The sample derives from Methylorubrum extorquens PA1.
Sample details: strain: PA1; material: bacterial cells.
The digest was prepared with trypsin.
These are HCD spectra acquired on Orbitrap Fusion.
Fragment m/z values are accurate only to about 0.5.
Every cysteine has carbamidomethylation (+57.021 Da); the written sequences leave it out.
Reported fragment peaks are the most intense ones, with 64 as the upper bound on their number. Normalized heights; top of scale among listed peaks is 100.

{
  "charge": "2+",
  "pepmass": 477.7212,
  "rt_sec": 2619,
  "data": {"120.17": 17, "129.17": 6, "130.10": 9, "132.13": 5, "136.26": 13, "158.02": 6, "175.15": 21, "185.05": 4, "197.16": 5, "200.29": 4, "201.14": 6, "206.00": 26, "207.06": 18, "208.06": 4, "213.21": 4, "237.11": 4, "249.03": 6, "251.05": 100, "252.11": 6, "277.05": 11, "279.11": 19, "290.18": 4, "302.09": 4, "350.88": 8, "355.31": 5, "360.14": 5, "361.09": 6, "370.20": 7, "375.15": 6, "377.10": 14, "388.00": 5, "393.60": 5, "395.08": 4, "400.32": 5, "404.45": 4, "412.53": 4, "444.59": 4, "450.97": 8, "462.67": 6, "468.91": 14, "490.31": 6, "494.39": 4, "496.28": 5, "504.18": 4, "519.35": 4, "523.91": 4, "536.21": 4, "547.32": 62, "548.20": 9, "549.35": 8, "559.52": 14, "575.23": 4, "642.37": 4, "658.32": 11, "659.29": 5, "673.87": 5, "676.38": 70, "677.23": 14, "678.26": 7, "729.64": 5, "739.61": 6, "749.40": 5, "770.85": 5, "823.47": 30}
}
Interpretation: MFEGLSDR (confidence 99%)
Calculated mass: 953.4277 Da; Mass error: +0.2 ppm; Matched intensity: 56%; From protein: Signal recognition particle protein (ffh, A0AAX3WKD7)
Peaks accounted for: [(120.17, "imm. F"), (175.15, "y1"), (251.05, "a2"), (279.11, "b2"), (290.18, "y2"), (360.14, "y3-17"), (377.10, "y3"), (468.91, "prec-18(2+)"), (490.31, "y4"), (547.32, "y5"), (548.20, "y5+i"), (658.32, "y6-18"), (676.38, "y6"), (677.23, "y6+i"), (823.47, "y7")]